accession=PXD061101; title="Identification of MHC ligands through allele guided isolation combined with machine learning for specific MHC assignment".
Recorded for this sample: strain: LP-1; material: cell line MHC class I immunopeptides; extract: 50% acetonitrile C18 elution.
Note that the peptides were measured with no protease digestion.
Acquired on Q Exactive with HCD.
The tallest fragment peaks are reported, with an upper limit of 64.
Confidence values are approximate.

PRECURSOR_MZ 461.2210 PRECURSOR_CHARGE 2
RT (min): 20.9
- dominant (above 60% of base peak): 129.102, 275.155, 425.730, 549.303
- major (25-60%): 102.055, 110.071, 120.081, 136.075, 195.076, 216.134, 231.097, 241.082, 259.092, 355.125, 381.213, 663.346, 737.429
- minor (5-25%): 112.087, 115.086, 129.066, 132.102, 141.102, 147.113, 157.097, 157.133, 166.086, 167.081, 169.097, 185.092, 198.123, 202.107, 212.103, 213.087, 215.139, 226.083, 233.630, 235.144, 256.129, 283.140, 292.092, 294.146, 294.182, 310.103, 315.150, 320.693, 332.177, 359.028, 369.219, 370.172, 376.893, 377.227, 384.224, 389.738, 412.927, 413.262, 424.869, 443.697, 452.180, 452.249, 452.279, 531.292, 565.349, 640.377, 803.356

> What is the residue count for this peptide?
The peptide is 8 residues long.

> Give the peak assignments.
y1 +F at 166.09 | y2 +K at 294.18 | y3 +S at 381.21 | y4 +A at 452.25 | y5 +P at 549.30 | y5²⁺ at 275.16 | y6 +N at 663.35 | y6²⁺ at 332.18 | b2 +EE at 259.09 | y5-H2O at 531.29 | b2-H2O at 241.08 | b3-H2O at 355.13 | b4-H2O at 452.18 | a1 at 102.06 | a2 at 231.10 | int. PA-CO at 141.10 | int. PA at 169.10 | int. SK-H2O at 198.12 | int. NP at 212.10 | int. SK at 216.13 | int. PAS at 256.13 | int. NPA at 283.14 | int. NPAS at 370.17 | int. PASK at 384.22 | imm. F at 120.08

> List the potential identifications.
EENPASKF
How sure: 99%
Competing matches: -

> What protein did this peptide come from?
Eukaryotic translation initiation factor 4B (EIF4B, P23588), residues 580 to 587.

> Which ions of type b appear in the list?
b2.

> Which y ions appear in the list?
y1, y2, y3, y4, y5 and y6.

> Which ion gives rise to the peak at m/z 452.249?
That peak, m/z 452.249, is y4: the last 4 residues (ASKF), charge 1+.